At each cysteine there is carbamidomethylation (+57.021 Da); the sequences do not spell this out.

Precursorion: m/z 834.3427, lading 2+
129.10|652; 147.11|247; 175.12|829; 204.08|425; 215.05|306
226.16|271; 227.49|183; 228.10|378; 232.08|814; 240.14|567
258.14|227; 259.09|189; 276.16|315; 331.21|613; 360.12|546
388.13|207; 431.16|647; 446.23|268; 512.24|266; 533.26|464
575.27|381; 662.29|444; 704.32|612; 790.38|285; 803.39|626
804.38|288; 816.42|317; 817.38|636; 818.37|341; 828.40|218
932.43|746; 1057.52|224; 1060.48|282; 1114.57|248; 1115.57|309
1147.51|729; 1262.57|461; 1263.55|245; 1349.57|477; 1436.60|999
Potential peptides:
1. ACSSDSQEVEEDGVR	very strong
Chemical formula: C63H102N20O31S | Mass error: -1.9 ppm | Intensity explained: 50% | Bonds covered: 12 of 14 | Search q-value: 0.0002 | Taxon: Bos taurus | Observed mass: 1666.671 Da | Stretches of unproven order: A1-C2, G13-V14
Marked peaks: 175.12 -> y1; 331.21 -> y3; 446.23 -> y4; 575.27 -> y5; 704.32 -> y6; 803.39 -> y7; 932.43 -> y8; 1060.48 -> y9; 1147.51 -> y10; 1262.57 -> y11; 1349.57 -> y12; 1436.60 -> y13; 232.08 -> b2; 388.13 -> b4-H2O; 204.08 -> a2; 259.09 -> int EE

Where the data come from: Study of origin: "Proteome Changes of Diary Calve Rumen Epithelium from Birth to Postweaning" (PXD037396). The material is from Bos taurus. The sample: strain: Holstein; material: rumen epithelium. Protein cleavage by trypsin. Acquisition: HCD on Q Exactive HF.